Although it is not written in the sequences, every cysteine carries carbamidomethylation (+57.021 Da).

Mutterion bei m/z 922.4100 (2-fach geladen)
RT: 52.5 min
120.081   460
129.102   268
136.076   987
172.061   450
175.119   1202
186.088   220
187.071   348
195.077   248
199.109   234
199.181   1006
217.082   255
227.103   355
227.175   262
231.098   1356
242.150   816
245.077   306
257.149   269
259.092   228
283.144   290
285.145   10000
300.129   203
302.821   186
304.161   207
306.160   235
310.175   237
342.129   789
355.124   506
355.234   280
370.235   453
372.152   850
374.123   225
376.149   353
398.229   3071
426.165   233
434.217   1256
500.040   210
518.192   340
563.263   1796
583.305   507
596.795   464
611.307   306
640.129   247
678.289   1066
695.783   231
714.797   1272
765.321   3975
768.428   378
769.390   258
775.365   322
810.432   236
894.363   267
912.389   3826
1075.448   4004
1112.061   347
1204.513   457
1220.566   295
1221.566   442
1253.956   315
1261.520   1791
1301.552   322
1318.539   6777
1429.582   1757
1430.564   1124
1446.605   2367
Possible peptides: {"(ac)-ELIQGGEYFSDEQMR": 0.99}
Elemental formula: C79H118N20O29S; Calculated mass: 1842.8094 Da; Bonds covered: 13 of 14; Protein: Coiled-coil domain-containing protein 97 (CCDC97, Q96F63); Residues: 164-178; Residues whose order the peaks leave open: G6-E7
Labelled peaks:
175.119	y1
306.160	y2
434.217	y3
563.263	y4
678.289	y5
765.321	y6
912.389	y7
1075.448	y8
1261.520	y10
1318.539	y11
1446.605	y12
172.061	b1
285.145	b2
398.229	b3
583.305	b5
1429.582	y12-17
714.797	y12-18^2
257.149	a2
370.235	a3
186.088	internal QG
187.071	internal GE
199.181	internal LI-28
217.082	internal DE-28
227.175	internal LI
242.150	internal IQ
245.077	internal DE
355.234	internal LIQ
372.152	internal QGGE
120.081	imm(F)
136.076	imm(Y)

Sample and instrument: The material is from Homo sapiens. Digestion enzyme: trypsin. The technique used to fragment the peptides was HCD.